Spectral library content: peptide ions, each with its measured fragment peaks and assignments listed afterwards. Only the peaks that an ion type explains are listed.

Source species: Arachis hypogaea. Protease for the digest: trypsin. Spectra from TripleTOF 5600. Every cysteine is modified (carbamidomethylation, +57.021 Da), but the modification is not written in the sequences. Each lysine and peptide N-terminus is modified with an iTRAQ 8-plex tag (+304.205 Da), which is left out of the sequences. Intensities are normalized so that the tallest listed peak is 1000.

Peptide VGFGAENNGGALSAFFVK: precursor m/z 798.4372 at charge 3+
305.212 <389> tag ion
404.275 <675> b1
451.321 <1000> y1
461.295 <240> b2
550.390 <403> y2
608.379 <276> b3
665.384 <207> b4
697.447 <289> y3
736.431 <263> b5
844.524 <207> y4
865.481 <288> b6
979.515 <358> b7
Probability correct: 0.99